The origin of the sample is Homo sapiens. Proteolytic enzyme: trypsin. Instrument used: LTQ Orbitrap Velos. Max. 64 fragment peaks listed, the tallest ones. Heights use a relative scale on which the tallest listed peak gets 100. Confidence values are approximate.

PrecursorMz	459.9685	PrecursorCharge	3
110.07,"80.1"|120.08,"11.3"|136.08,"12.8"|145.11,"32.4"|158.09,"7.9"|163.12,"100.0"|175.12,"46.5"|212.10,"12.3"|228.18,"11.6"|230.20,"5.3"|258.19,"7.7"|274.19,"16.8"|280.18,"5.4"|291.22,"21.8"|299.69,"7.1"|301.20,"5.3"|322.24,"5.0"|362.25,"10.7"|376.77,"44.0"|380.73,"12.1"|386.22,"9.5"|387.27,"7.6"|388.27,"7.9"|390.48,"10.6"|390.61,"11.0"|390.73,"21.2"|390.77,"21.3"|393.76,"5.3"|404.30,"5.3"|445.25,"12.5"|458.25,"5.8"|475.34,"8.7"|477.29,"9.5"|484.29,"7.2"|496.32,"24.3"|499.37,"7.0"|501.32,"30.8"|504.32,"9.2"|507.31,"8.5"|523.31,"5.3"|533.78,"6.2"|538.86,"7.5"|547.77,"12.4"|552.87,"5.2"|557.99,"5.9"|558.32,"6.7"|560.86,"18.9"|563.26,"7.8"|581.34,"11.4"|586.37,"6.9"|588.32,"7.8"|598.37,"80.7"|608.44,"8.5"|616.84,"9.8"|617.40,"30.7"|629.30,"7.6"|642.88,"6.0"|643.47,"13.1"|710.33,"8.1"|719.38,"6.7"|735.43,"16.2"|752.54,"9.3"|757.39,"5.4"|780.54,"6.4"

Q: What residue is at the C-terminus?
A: Arginine, i.e. R.

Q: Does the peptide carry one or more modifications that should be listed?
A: Yes, as follows: an iTRAQ 4-plex tag on the N-terminus and an iTRAQ 4-plex tag on K3.

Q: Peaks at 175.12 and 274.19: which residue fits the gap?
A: Peak-to-peak difference 99.07; matches valine (V), residue mass 99.07.

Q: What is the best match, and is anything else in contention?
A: [+144.1021]-LLK[+144.1021]HPNIVR
Est. probability: 0.99

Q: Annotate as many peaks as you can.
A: 110.07 -> imm. H, 145.11 -> tag ion, 158.09 -> y1-NH3, 175.12 -> y1, 212.10 -> int. PN, 230.20 -> a1, 258.19 -> b1, 274.19 -> y2, 299.69 -> y5^2+, 322.24 -> b3^2+, 387.27 -> y3, 390.77 -> b4^2+, 484.29 -> y4-NH3, 496.32 -> b6^2+, 501.32 -> y4, 504.32 -> y7^2+, 507.31 -> int. K[+144.1021]HP, 552.87 -> b7^2+, 560.86 -> y8^2+, 581.34 -> y5-NH3, 598.37 -> y5, 643.47 -> b3, 735.43 -> y6, 752.54 -> a4, 780.54 -> b4

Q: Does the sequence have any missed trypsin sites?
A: Missed after K3; count 1.

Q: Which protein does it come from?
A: Calcium/calmodulin-dependent protein kinase type II subunit delta (CAMK2D, Q13557), residues 67 to 75; number of other genes with the same peptide: 2.